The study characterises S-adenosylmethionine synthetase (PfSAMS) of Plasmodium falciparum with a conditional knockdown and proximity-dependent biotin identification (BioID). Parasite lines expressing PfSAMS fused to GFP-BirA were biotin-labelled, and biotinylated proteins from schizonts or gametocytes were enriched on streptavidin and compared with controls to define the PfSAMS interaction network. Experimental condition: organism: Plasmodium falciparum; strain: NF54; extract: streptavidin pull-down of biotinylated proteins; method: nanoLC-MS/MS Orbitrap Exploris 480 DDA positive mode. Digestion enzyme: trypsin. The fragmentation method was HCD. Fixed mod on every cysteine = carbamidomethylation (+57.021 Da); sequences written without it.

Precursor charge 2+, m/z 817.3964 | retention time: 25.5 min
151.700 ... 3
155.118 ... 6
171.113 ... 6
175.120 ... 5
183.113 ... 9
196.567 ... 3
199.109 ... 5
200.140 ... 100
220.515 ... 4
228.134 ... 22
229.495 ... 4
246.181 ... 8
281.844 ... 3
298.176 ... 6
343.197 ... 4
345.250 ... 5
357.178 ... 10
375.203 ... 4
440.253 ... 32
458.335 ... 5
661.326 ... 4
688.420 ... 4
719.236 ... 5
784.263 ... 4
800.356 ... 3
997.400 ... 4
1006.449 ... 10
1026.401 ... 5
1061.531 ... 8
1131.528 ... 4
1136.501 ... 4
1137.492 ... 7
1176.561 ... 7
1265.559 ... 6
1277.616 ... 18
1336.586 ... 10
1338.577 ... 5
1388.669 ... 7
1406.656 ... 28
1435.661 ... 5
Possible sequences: {"NIETDDEEETLVVK": 0.99}
Formula: C68H112N16O30; Theoretical neutral mass: 1632.7730 Da; Precursor error: +3.2 ppm; Intensity explained: 55%; Cleavages seen: 8 of 13; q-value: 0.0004; Observed mass: 1632.778 Da; Order taken from the database: N1-I2, D6-E8, E9-T10, V13-K14
Fragment assignments:
151.700 ... 3 ?
155.118 ... 6 ?
171.113 ... 6 ?
175.120 ... 5 ?
183.113 ... 9 ?
196.567 ... 3 ?
199.109 ... 5 ?
200.140 ... 100 a(2)
220.515 ... 4 ?
228.134 ... 22 b(2)
229.495 ... 4 ?
246.181 ... 8 y(2)
281.844 ... 3 ?
298.176 ... 6 ?
343.197 ... 4 ?
345.250 ... 5 y(3)
357.178 ... 10 b(3)
375.203 ... 4 ?
440.253 ... 32 ?
458.335 ... 5 y(4)
661.326 ... 4 ?
688.420 ... 4 y(6)
719.236 ... 5 ?
784.263 ... 4 ?
800.356 ... 3 ?
997.400 ... 4 ?
1006.449 ... 10 ?
1026.401 ... 5 ?
1061.531 ... 8 y(9)
1131.528 ... 4 ?
1136.501 ... 4 ?
1137.492 ... 7 ?
1176.561 ... 7 y(10)
1265.559 ... 6 ?
1277.616 ... 18 y(11)
1336.586 ... 10 ?
1338.577 ... 5 ?
1388.669 ... 7 ?
1406.656 ... 28 y(12)
1435.661 ... 5 ?